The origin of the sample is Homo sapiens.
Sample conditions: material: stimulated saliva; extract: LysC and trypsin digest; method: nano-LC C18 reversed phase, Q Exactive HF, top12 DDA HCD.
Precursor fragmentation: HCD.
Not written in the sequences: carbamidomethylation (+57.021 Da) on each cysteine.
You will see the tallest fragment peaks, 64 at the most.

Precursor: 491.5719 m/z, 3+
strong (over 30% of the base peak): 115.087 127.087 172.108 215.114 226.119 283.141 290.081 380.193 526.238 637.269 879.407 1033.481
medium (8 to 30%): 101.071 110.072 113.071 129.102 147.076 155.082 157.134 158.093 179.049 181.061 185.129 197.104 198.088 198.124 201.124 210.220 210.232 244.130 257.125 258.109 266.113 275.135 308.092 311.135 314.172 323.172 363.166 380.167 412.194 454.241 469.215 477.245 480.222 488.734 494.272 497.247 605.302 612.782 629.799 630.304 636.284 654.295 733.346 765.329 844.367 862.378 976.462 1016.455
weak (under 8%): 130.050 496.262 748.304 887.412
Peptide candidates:
#1 GR(cit)PQGPPQQGGHQQ, 95%
Monoisotopic mass: 1471.6916 Da; Mass error: +1.5 ppm; Matched intensity: 47%; Species: Homo sapiens; Neutral mass: 1471.694 Da; Stretches of unproven order: G1-R2, P3-Q4, P7-Q8
Peak labels:
* 101.071 = Q immonium
* 110.072 = H immonium
* 130.050 = y1-NH3
* 147.076 = y1
* 197.104 = b2-H2O
* 198.088 = b2-NH3
* 215.114 = b2
* 257.125 = y2-H2O
* 258.109 = y2-NH3
* 275.135 = y2
* 283.141 = PQG internal
* 323.172 = PPQ internal
* 380.167 = QGGH internal
* 380.193 = PQGP internal
* 412.194 = y3
* 469.215 = y4
* 477.245 = PQGPP internal
* 480.222 = b5-NH3
* 488.734 = y9++
* 497.247 = b5
* 526.238 = y5
* 605.302 = PQGPPQ internal
* 629.799 = y12++
* 630.304 = y12++ iso1
* 637.269 = y6-NH3
* 654.295 = y6
* 765.329 = y7-NH3
* 862.378 = y8-NH3
* 879.407 = y8
* 976.462 = y9
* 1016.455 = y10-NH3
* 1033.481 = y10